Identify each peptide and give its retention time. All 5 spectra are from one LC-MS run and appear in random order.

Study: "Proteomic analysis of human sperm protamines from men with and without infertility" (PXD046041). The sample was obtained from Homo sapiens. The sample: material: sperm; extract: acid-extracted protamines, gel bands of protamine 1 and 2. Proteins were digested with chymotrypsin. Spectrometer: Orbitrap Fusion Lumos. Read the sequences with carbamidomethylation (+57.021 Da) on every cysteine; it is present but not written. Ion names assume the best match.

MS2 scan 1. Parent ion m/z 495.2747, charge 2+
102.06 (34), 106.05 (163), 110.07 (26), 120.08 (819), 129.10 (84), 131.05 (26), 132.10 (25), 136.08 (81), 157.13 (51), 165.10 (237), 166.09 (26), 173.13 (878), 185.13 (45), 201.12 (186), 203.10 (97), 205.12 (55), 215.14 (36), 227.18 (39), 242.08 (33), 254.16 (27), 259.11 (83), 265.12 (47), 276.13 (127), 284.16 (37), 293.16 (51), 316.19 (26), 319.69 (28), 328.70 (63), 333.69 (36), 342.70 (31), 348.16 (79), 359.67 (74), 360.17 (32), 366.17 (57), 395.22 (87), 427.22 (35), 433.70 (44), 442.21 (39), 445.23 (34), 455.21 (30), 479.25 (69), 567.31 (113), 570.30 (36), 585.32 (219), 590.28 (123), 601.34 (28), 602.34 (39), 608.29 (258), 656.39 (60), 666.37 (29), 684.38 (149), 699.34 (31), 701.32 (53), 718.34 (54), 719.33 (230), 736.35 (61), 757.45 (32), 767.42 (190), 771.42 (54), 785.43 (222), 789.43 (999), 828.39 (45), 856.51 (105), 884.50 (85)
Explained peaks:
106.05	y1 +S
205.12	y2 +V
789.43	y7
395.22	y7++
201.12	b2 +SL
601.34	b5 +PRF
785.43	b7 +PS
884.50	b8 +V
771.42	y7-H2O
767.42	b7-H2O
173.13	a2
856.51	a8
254.16	internal PR
585.32	internal PRFPS
684.38	internal PRFPSV
120.08	imm. F
Leading candidate: SLPRFPSVS
Probability correct: 0.98
RT: 21.0 min

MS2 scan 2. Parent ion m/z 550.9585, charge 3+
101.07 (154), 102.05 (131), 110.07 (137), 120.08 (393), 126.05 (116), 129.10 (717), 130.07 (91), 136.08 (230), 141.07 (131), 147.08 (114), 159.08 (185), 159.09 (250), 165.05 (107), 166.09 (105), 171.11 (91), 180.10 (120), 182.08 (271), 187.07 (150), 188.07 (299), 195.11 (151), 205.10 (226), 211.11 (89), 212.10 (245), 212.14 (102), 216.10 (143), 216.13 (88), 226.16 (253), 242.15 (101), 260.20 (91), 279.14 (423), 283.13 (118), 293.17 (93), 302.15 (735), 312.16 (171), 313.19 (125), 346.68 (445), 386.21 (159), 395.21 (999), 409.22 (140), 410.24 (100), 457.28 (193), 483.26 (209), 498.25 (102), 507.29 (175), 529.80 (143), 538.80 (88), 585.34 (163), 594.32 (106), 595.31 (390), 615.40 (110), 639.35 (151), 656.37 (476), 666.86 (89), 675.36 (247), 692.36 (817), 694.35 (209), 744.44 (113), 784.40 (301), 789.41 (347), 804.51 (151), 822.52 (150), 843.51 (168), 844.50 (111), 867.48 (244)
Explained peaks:
205.10	y1 +W
302.15	y2 +P
784.40	y6
498.25	y8++ +PN
216.13	b2 +KS
585.34	b5 +QIQ
293.17	b5++
656.37	b6 +A
867.48	b8 +PN
675.36	b12++
639.35	b6-NH3
666.86	b12-NH3++
313.19	internal IQA
386.21	internal KQE
410.24	internal IQAP
483.26	internal PKQE
694.35	internal PNPKQE
101.07	imm. Q
102.05	imm. E
159.09	imm. W
Leading candidate: KSQIQAPNPKQEPW
Probability correct: 0.99
RT: 17.7 min

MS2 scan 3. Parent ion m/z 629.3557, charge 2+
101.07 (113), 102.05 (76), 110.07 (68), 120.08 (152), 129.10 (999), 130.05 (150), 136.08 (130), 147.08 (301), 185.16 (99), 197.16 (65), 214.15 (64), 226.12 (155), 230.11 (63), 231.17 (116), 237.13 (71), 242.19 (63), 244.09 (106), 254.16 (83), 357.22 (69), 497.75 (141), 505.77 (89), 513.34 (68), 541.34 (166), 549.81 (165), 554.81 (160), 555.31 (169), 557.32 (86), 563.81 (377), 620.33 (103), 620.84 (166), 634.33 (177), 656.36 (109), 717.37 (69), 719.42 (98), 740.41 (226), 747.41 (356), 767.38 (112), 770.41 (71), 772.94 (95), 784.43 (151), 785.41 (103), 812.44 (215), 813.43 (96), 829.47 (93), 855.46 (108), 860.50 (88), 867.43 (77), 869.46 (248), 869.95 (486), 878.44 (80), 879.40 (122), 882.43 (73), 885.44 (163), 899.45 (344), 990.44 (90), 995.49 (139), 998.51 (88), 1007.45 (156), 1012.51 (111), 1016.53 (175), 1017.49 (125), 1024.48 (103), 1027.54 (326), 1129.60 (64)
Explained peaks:
231.17	y2 +VL
717.37	y6
1016.53	y9 +DAL
1129.60	y10 +I
242.19	b2 +KI
357.22	b3 +D
541.34	b5 +AL
656.36	b6 +N[Deamidated]
785.41	b7 +E
899.45	b8 +N
1027.54	b9 +K
563.81	b10++ +V
812.44	y7-H2O
813.43	y7-NH3
998.51	y9-H2O
767.38	b7-H2O
882.43	b8-NH3
505.77	b9-NH3++
554.81	b10-H2O++
555.31	b10-NH3++
513.34	a5
620.84	p-NH3++
102.05	imm. E
Leading candidate: KIDALN[Deamidated]ENKVL
Probability correct: 0.90
Runners-up: KIDALNEN[Deamidated]KVL (prob. 0.10)
Localization is not certain.
RT: 18.8 min

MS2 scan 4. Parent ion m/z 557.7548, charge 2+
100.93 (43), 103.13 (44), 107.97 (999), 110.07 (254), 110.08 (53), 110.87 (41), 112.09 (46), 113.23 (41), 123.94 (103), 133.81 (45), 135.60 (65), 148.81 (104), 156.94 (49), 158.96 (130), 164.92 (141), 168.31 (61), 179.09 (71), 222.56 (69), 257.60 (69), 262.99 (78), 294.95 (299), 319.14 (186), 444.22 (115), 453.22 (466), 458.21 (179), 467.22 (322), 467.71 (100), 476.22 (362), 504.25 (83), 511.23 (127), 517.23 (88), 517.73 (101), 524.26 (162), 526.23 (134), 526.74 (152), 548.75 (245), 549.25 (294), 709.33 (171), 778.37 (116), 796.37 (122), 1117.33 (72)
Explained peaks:
319.14	y2 +HY
524.26	b4
709.33	b6 +GQ
796.37	b7 +S
467.22	b8++ +H
778.37	b7-H2O
458.21	b8-H2O++
548.75	p-H2O++
549.25	p-NH3++
110.07	imm. H
112.09	imm. R-NH3
Leading candidate: ERTHGQSHY
Probability correct: 0.98
RT: 9.7 min

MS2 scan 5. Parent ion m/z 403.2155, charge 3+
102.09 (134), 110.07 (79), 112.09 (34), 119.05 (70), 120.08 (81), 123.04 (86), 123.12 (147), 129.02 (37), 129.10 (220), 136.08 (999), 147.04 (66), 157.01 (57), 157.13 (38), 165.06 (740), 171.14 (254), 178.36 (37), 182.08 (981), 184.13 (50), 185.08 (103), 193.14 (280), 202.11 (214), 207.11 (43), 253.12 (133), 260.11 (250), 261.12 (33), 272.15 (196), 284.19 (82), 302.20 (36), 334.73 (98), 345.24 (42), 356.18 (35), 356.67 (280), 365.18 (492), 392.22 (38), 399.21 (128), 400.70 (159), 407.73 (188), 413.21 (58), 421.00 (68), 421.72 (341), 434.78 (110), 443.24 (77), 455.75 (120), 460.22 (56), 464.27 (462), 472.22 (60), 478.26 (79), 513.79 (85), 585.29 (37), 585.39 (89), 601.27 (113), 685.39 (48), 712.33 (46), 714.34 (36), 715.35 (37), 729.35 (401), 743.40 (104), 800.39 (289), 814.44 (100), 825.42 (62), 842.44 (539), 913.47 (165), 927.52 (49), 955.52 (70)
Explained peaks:
182.08	y1 +Y
253.12	y2 +A
272.15	b4++
729.35	b6 +AD
365.18	b6++
842.44	b7 +L
421.72	b7++
955.52	b8 +I
478.26	b8++
513.79	b9++ +A
712.33	b6-NH3
356.18	b6-H2O++
356.67	b6-NH3++
413.21	b7-NH3++
814.44	a7
927.52	a8
472.22	internal ERAD
112.09	imm. R-NH3
136.08	imm. Y
Leading candidate: KEERADLIAY
Probability correct: 0.99
RT: 17.2 min